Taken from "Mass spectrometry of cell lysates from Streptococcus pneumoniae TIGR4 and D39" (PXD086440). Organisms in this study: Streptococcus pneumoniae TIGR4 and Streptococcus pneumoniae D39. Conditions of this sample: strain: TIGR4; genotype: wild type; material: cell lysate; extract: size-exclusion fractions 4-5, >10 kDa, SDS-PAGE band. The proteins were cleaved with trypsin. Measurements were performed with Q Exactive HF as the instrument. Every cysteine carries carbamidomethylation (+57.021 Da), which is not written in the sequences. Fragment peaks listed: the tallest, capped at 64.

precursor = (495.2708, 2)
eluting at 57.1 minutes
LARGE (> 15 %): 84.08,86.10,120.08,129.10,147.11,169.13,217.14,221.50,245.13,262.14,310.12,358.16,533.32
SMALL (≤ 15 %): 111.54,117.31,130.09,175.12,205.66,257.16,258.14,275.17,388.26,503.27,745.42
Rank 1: LMIEDIQK (0.98)
Modifications: none
Chemical formula: C43H76N10O14S
Error: +0.7 ppm
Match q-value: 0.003
Protein match: Iron-compound ABC transporter, iron-compound-binding protein (SPD_1652, A0A0H2ZMC3)
Position in protein: 311-318
Peak assignments:
- 84.08: K-NH3 immonium
- 86.10: L/I immonium
- 129.10: y1-H2O
- 130.09: y1-NH3
- 147.11: y1
- 217.14: a2
- 245.13: b2
- 257.16: y2-H2O
- 258.14: y2-NH3
- 275.17: y2
- 358.16: int(IED)
- 388.26: y3
- 745.42: y6